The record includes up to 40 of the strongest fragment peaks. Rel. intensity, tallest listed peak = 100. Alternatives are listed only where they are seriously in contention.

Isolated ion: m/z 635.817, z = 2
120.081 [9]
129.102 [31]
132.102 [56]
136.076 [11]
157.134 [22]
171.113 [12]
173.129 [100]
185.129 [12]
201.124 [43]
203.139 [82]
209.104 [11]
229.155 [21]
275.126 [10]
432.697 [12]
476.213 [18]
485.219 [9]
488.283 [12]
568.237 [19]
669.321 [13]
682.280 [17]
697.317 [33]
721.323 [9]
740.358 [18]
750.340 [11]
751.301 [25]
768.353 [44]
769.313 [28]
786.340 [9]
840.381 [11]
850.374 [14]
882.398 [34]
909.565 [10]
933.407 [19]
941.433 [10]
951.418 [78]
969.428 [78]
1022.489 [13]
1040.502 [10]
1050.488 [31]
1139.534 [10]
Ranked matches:
  SLTEEHANSVAL (confidence 99%)
Chemical formula: C53H87N15O21
Theoretical neutral mass: 1269.6201 Da
From protein: Peptidase M3A/M3B catalytic domain-containing protein (eelo-2, O62512)
Protein positions: 606-617
Termini: one end was not made by the enzyme
Residues whose order the peaks leave open: S1-L2, T3-H6
Assigned peaks: 132.102 = y1 | 203.139 = y2 | 201.124 = b2 | 697.317 = b6 | 768.353 = b7 | 882.398 = b8 | 969.428 = b9 | 485.219 = b9^2+ | 1139.534 = b11 | 185.129 = y2-H2O | 750.340 = b7-H2O | 432.697 = b8-H2O^2+ | 951.418 = b9-H2O | 476.213 = b9-H2O^2+ | 1050.488 = b10-H2O | 173.129 = a2 | 669.321 = a6 | 740.358 = a7 | 941.433 = a9 | 171.113 = internal-VA | 209.104 = internal-HA

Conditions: The biological source of the sample is Caenorhabditis elegans. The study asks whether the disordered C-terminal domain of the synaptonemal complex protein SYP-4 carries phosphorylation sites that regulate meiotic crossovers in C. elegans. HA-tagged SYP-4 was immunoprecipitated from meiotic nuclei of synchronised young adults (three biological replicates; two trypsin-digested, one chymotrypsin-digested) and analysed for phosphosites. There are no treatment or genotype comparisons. Sample conditions: strain: syp-4::ha(ie29); gfp::cosa-1(meIs8); genotype: HA-tagged SYP-4, GFP-tagged COSA-1; material: meiotic nuclei from germline; time: young adult (48 hours after L1); medium: peptone-enriched nematode growth medium with E. coli OP50; treatment: bait: anti-HA antibody (SYP-4::HA); extract: anti-HA immunoprecipitation, in-gel digestion. Digestion was done with chymotrypsin.